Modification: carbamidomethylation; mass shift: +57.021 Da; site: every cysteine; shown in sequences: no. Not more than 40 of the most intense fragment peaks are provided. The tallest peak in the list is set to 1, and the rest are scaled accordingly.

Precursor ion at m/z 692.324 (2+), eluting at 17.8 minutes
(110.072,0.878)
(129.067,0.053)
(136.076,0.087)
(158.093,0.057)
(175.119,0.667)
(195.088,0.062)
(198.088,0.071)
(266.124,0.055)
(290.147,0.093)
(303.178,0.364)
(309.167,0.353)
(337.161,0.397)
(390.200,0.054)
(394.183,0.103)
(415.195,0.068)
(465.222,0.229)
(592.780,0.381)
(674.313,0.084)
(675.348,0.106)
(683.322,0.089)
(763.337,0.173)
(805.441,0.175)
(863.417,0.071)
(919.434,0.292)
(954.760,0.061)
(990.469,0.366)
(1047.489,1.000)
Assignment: AGAHGAGVALCEDR
Chance of being right: 99%
Elemental formula: C55H90N20O20S | Intensity explained: 85% | Backbone bonds with an ion: 9 of 13 | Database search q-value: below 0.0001 | Taxon: Myxococcus xanthus | Measured neutral mass: 1382.633 Da
Assignments: y10 = 1047.489; immonium H = 110.072; y1 = 175.119; b4 = 337.161; y11^2 = 592.780; y9 = 990.469; a4 = 309.167; y8 = 919.434; b6 = 465.222; b10 = 805.441; y6 = 763.337; b5 = 394.183; y2 = 290.147; precursor-18^2 = 683.322; HG internal = 195.088; y1-17 = 158.093; GAH internal = 266.124; b2 = 129.067

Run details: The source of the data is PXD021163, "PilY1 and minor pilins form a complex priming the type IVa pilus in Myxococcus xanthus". Species sampled: Myxococcus xanthus DK 1622. Sample conditions: strain: DK1622 derivative. The digesting enzyme was trypsin. MS/MS acquired on Q Exactive.